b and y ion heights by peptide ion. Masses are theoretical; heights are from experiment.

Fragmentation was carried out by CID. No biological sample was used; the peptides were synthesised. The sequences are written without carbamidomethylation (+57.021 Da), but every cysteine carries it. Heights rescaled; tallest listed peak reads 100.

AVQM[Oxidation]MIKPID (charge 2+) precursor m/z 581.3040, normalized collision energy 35
171.113 [0.6] <b2>
247.129 [1.5] <y2>
293.184 [0.2] <y5++>
299.171 [3.1] <b3>
344.182 [57.3] <y3>
358.704 [0.2] <y6++>
409.717 [0.9] <b7++>
432.222 [0.3] <y7++>
446.207 [4.2] <b4>
458.243 [11.2] <b8++>
472.277 [61.1] <y4>
496.251 [42.8] <y8++>
514.785 [25.0] <b9++>
545.785 [2.3] <y9++>
585.361 [0.5] <y5>
690.331 [100.0] <b6>
716.401 [7.0] <y6>
818.426 [49.1] <b7>
863.437 [11.9] <y7>
915.479 [1.0] <b8>
991.495 [3.9] <y8>
1028.563 [4.5] <b9>

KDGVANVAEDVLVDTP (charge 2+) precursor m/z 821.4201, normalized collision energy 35
244.129 [0.1] <b2>
301.151 [0.4] <b3>
332.145 [0.3] <y3>
378.206 [0.1] <b8++>
400.219 [0.5] <b4>
431.214 [0.6] <y4>
471.256 [0.3] <b5>
500.241 [0.1] <b10++>
544.298 [1.8] <y5>
549.775 [1.6] <b11++>
585.299 [0.4] <b6>
643.366 [1.4] <y6>
655.851 [4.1] <b13++>
684.367 [5.4] <b7>
713.365 [4.6] <b14++>
755.405 [12.1] <b8>
758.393 [2.0] <y7>
763.888 [100.0] <b15++>
884.447 [2.2] <b9>
887.436 [0.7] <y8>
958.473 [2.1] <y9>
999.474 [1.3] <b10>
1057.541 [0.8] <y10>
1098.543 [3.5] <b11>
1171.584 [0.3] <y11>
1211.627 [5.7] <b12>
1242.621 [0.7] <y12>
1310.695 [9.8] <b13>
1341.690 [0.5] <y13>
1398.711 [0.5] <y14>
1425.722 [4.5] <b14>
1526.770 [1.3] <b15>

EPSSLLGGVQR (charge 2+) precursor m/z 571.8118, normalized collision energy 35
175.119 [2.2] <y1>
227.103 [0.3] <b2>
303.178 [11.7] <y2>
314.135 [0.2] <b3>
315.190 [0.1] <y6++>
371.732 [0.7] <y7++>
401.167 [1.4] <b4>
402.246 [4.7] <y3>
415.248 [0.9] <y8++>
459.267 [22.0] <y4>
507.291 [0.9] <y10++>
514.251 [2.1] <b5>
516.289 [100.0] <y5>
627.335 [3.7] <b6>
629.373 [53.6] <y6>
684.356 [1.1] <b7>
741.378 [0.3] <b8>
742.457 [7.7] <y7>
829.489 [2.5] <y8>
840.446 [0.6] <b9>
916.521 [1.9] <y9>
968.505 [0.6] <b10>
1013.574 [0.1] <y10>

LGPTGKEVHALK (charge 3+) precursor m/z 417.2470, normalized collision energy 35
147.113 [1.5] <y1>
166.121 [0.2] <y3++>
171.113 [9.6] <b2>
234.650 [3.2] <y4++>
260.197 [0.9] <y2>
268.166 [0.3] <b3>
284.184 [17.6] <y5++>
331.234 [4.8] <y3>
342.190 [0.6] <b7++>
348.706 [1.0] <y6++>
369.213 [0.9] <b4>
391.724 [1.0] <b8++>
426.235 [0.3] <b5>
441.264 [8.2] <y8++>
460.253 [2.8] <b9++>
468.293 [4.7] <y4>
491.788 [9.3] <y9++>
495.772 [4.7] <b10++>
540.314 [100.0] <y10++>
552.314 [3.6] <b11++>
554.330 [0.6] <b6>
567.361 [1.6] <y5>
568.825 [94.8] <y11++>
683.372 [5.0] <b7>
696.404 [1.7] <y6>
782.441 [0.9] <b8>
824.499 [0.1] <y7>
881.520 [0.8] <y8>
919.500 [0.1] <b9>
982.568 [0.1] <y9>
990.537 [0.4] <b10>

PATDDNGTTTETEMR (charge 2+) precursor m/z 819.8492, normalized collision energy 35
270.145 [4.5] <b3>
306.159 [29.6] <y2>
385.172 [24.2] <b4>
434.197 [0.7] <y7++>
435.202 [10.8] <y3>
500.199 [51.8] <b5>
513.232 [0.8] <y9++>
536.250 [47.2] <y4>
570.253 [2.1] <y10++>
614.242 [11.1] <b6>
665.292 [32.4] <y5>
671.263 [3.2] <b7>
685.280 [1.9] <y12++>
735.804 [20.0] <y13++>
766.340 [60.4] <y6>
771.323 [9.2] <y14++>
772.311 [5.1] <b8>
867.388 [57.9] <y7>
873.358 [4.0] <b9>
968.435 [28.3] <y8>
974.406 [3.0] <b10>
1025.457 [71.5] <y9>
1103.449 [7.2] <b11>
1139.500 [100.0] <y10>
1204.496 [2.5] <b12>
1254.527 [50.6] <y11>
1333.539 [11.0] <b13>
1369.554 [21.5] <y12>
1464.579 [3.8] <b14>
1470.601 [28.8] <y13>
1541.638 [2.7] <y14>

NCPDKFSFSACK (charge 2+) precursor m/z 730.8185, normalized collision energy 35
275.081 [19.8] <b2>
307.143 [6.2] <y2>
350.160 [1.0] <y6++>
372.134 [1.5] <b3>
378.181 [5.2] <y3>
423.694 [0.4] <y7++>
425.182 [0.4] <b7++>
465.213 [10.8] <y4>
487.161 [3.8] <b4>
487.742 [3.8] <y8++>
542.232 [1.2] <b9++>
545.255 [1.9] <y9++>
593.782 [23.2] <y10++>
612.281 [9.0] <y5>
615.255 [5.1] <b5>
673.797 [29.3] <y11++>
699.313 [31.2] <y6>
762.324 [4.8] <b6>
846.381 [25.2] <y7>
849.356 [2.7] <b7>
974.476 [14.7] <y8>
996.424 [5.7] <b8>
1083.456 [3.8] <b9>
1089.503 [3.9] <y9>
1154.494 [6.6] <b10>
1186.556 [100.0] <y10>
1314.524 [3.9] <b11>

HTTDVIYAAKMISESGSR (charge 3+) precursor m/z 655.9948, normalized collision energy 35
228.098 [0.8] <b4++>
239.114 [4.3] <b2>
262.151 [1.9] <y2>
268.127 [0.9] <y5++>
319.172 [2.3] <y3>
334.174 [1.0] <b6++>
340.162 [1.2] <b3>
368.185 [0.8] <y7++>
406.204 [13.3] <y4>
415.706 [2.4] <b7++>
433.705 [2.2] <y8++>
451.224 [3.0] <b8++>
455.188 [2.8] <b4>
486.743 [1.7] <b9++>
497.753 [9.9] <y9++>
533.271 [4.2] <y10++>
535.247 [7.5] <y5>
550.790 [1.2] <b10++>
554.257 [4.1] <b5>
568.790 [2.7] <y11++>
616.311 [12.9] <b11++>
622.279 [25.6] <y6>
650.322 [100.0] <y12++>
667.341 [6.9] <b6>
672.853 [3.1] <b12++>
706.864 [2.5] <y13++>
716.369 [1.4] <b13++>
735.363 [28.6] <y7>
756.398 [9.8] <y14++>
780.890 [4.6] <b14++>
824.406 [1.4] <b15++>
830.404 [6.1] <b7>
852.917 [1.9] <b16++>
864.435 [35.3] <y16++>
866.404 [36.9] <y8>
901.441 [5.6] <b8>
914.959 [38.0] <y17++>
972.479 [15.3] <b9>
994.499 [5.2] <y9>
1065.536 [3.9] <y10>
1100.573 [3.1] <b10>
1136.573 [2.5] <y11>
1299.636 [0.5] <y12>

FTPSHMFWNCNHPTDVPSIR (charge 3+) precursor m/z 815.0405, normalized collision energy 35
249.123 [2.7] <b2>
285.637 [0.2] <b5++>
286.182 [2.0] <y5++>
288.203 [1.4] <y2>
346.176 [0.3] <b3>
351.157 [3.2] <b6++>
375.235 [2.6] <y3>
394.219 [1.3] <y7++>
433.208 [5.7] <b4>
442.745 [9.0] <y8++>
472.288 [28.9] <y4>
511.275 [5.7] <y9++>
568.296 [6.4] <y10++>
570.267 [24.0] <b5>
571.356 [95.5] <y5>
648.312 [15.8] <y11++>
686.383 [20.3] <y6>
701.308 [24.8] <b6>
705.333 [77.2] <y12++>
711.790 [7.7] <b11++>
780.319 [43.5] <b12++>
787.431 [41.7] <y7>
798.373 [83.4] <y13++>
828.845 [5.5] <b13++>
848.376 [7.8] <b7>
871.907 [90.3] <y14++>
879.369 [4.7] <b14++>
884.484 [82.8] <y8>
936.883 [89.4] <b15++>
937.427 [89.4] <y15++>
986.417 [19.4] <b16++>
1005.957 [39.2] <y16++>
1021.543 [21.8] <y9>
1034.455 [17.6] <b8>
1049.473 [47.2] <y17++>
1078.459 [7.3] <b18++>
1097.999 [100.0] <y18++>
1135.001 [8.7] <b19++>
1135.585 [5.5] <y10>
1148.498 [6.6] <b9>
1148.523 [6.6] <y19++>
1295.616 [1.4] <y11>
1308.529 [1.7] <b10>
1409.659 [2.2] <y12>
1422.572 [2.7] <b11>
1559.631 [0.9] <b12>

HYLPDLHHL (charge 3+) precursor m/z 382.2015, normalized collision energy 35
132.102 [4.4] <y1>
135.084 [0.1] <y2++>
136.078 [0.9] <Y immonium>
151.068 [0.1] <b2++>
203.614 [3.9] <y3++>
256.137 [2.1] <b4++>
260.156 [100.0] <y4++>
269.161 [6.9] <y2>
301.130 [9.9] <b2>
313.650 [1.0] <b5++>
366.195 [9.4] <y6++>
370.192 [8.0] <b6++>
406.220 [19.4] <y3>
414.214 [18.8] <b3>
422.737 [4.1] <y7++>
438.722 [2.6] <b7++>
504.269 [2.2] <y8++>
507.251 [25.9] <b8++>
511.266 [0.2] <b4>
519.304 [6.6] <y4>
626.293 [37.7] <b5>
634.331 [4.3] <y5>
731.383 [2.8] <y6>
739.377 [1.3] <b6>
844.468 [0.1] <y7>
876.436 [2.4] <b7>

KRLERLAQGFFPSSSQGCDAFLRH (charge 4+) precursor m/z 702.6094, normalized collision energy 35
213.135 [0.8] <y3++>
215.127 [0.2] <y5+++>
253.470 [1.2] <y6+++>
264.169 [0.4] <b4++>
266.177 [0.4] <b6+++>
285.203 [0.8] <b2>
286.669 [1.7] <y4++>
289.856 [0.5] <b7+++>
306.813 [1.2] <y7+++>
312.178 [5.0] <y2>
322.187 [4.5] <y5++>
332.542 [1.2] <b8+++>
342.219 [0.9] <b5++>
351.549 [0.6] <b9+++>
368.507 [1.8] <y9+++>
379.701 [1.6] <y6++>
398.287 [1.1] <b3>
425.262 [9.0] <y3>
426.528 [2.0] <y11+++>
434.280 [0.2] <b7++>
449.595 [2.4] <b11+++>
455.539 [2.0] <y12+++>
459.716 [3.4] <y7++>
481.945 [2.0] <b12+++>
488.227 [9.1] <y8++>
498.309 [2.2] <b8++>
510.956 [3.5] <b13+++>
527.330 [3.5] <b4>
552.256 [3.3] <y9++>
568.978 [7.5] <b15+++>
572.330 [17.4] <y4>
595.772 [8.2] <y10++>
600.354 [13.1] <b10++>
604.942 [1.9] <y16+++>
611.664 [5.2] <b16+++>
630.671 [19.6] <b17+++>
639.288 [6.8] <y11++>
643.367 [19.5] <y5>
647.628 [3.4] <y17+++>
671.307 [10.9] <y18+++>
673.888 [55.2] <b11++>
682.804 [4.1] <y12++>
683.431 [12.4] <b5>
684.014 [12.4] <b18+++>
722.357 [8.0] <b19+++>
722.415 [8.0] <b12++>
731.331 [6.5] <y13++>
746.036 [12.8] <b20+++>
758.394 [20.7] <y6>
761.036 [4.8] <y20+++>
765.931 [4.2] <b13++>
795.059 [9.5] <b21+++>
804.865 [2.4] <y14++>
809.447 [9.6] <b14++>
832.753 [8.8] <b22+++>
841.745 [5.6] <y22+++>
852.963 [11.4] <b15++>
867.552 [3.7] <b7>
878.399 [2.3] <y15++>
884.787 [100.0] <b23+++>
893.778 [5.8] <y23+++>
906.910 [5.2] <y16++>
916.992 [26.5] <b16++>
918.425 [18.6] <y7>
945.503 [13.7] <b17++>
975.447 [35.0] <y8>
995.611 [1.4] <b8>
1006.458 [1.0] <y18++>
1025.518 [1.3] <b18++>
1052.632 [0.6] <b9>
1063.000 [0.5] <y19++>
1083.031 [20.6] <b19++>
1103.505 [2.8] <y9>
1190.537 [1.9] <y10>
1192.084 [2.3] <b21++>
1199.701 [0.4] <b10>
1205.572 [0.2] <y21++>
1248.626 [3.8] <b22++>
1277.569 [0.8] <y11>
1346.769 [0.2] <b11>
1364.601 [0.2] <y12>
1443.822 [0.2] <b12>
1608.722 [0.2] <y14>

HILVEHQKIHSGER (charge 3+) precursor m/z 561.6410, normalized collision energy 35
175.119 [2.1] <y1>
181.095 [0.8] <y3++>
224.611 [1.8] <y4++>
232.155 [0.2] <b4++>
251.150 [15.4] <b2>
293.141 [1.3] <y5++>
304.162 [1.5] <y2>
361.183 [1.2] <y3>
364.234 [2.2] <b3>
365.206 [1.9] <b6++>
413.730 [2.3] <y7++>
429.235 [7.0] <b7++>
448.215 [5.3] <y4>
463.303 [2.5] <b4>
477.759 [3.8] <y8++>
493.283 [6.5] <b8++>
546.289 [15.7] <y9++>
549.825 [19.4] <b9++>
585.274 [11.3] <y5>
592.345 [4.0] <b5>
610.810 [3.8] <y10++>
618.354 [4.2] <b10++>
660.344 [11.5] <y11++>
690.381 [1.2] <b12++>
698.358 [11.5] <y6>
716.886 [100.0] <y12++>
729.404 [4.2] <b6>
754.902 [5.9] <b13++>
773.428 [23.4] <y13++>
826.453 [5.9] <y7>
857.463 [1.7] <b7>
954.512 [1.7] <y8>
985.558 [1.0] <b8>
1091.570 [0.2] <y9>
1098.642 [0.2] <b9>
1220.613 [0.2] <y10>

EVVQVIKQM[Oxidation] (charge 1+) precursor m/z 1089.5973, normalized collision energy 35
328.187 [2.0] <b3>
422.207 [32.4] <y3>
456.245 [11.0] <b4>
535.291 [27.0] <y4>
555.314 [38.8] <b5>
634.359 [8.3] <y5>
668.398 [36.2] <b6>
762.418 [5.9] <y6>
796.493 [9.5] <b7>
861.486 [12.3] <y7>
924.551 [100.0] <b8>
960.555 [4.7] <y8>

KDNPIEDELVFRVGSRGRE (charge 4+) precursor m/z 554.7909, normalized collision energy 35
173.100 [0.1] <y4+++>
181.095 [0.2] <y3++>
202.110 [0.1] <y5+++>
221.117 [0.8] <y6+++>
228.116 [0.5] <b4++>
244.129 [1.5] <b2>
254.140 [0.2] <y7+++>
259.146 [0.8] <y4++>
284.658 [0.2] <b5++>
302.662 [0.1] <y5++>
304.162 [0.3] <y2>
306.174 [0.5] <y8+++>
331.172 [0.6] <y6++>
349.179 [0.1] <b6++>
355.197 [0.7] <y9+++>
358.172 [1.3] <b3>
361.183 [0.7] <y3>
380.707 [1.0] <y7++>
425.914 [22.4] <y11+++>
455.225 [2.0] <b4>
458.757 [1.6] <y8++>
468.928 [44.5] <y12+++>
471.214 [1.2] <b8++>
517.284 [1.9] <y4>
519.275 [2.8] <b13+++>
532.291 [2.3] <y9++>
538.282 [1.9] <b14+++>
550.285 [0.1] <y14+++>
567.293 [0.4] <b15+++>
568.309 [0.7] <b5>
577.290 [2.6] <b10++>
581.826 [1.2] <y10++>
587.980 [4.4] <y15+++>
604.316 [1.1] <y5>
619.327 [0.7] <b16+++>
638.334 [3.4] <b17+++>
638.368 [3.4] <y11++>
650.825 [1.1] <b11++>
661.338 [1.2] <y6>
697.352 [100.0] <b6>
702.889 [8.4] <y12++>
728.875 [2.9] <b12++>
760.402 [2.4] <y13++>
760.406 [2.4] <y7>
778.409 [0.9] <b13++>
812.378 [5.2] <b7>
824.924 [3.7] <y14++>
850.436 [0.6] <b15++>
881.466 [1.4] <y15++>
929.992 [2.2] <y16++>
941.421 [1.6] <b8>
987.014 [0.1] <y17++>
1044.527 [0.1] <y18++>
1054.505 [0.2] <b9>
1063.576 [0.1] <y9>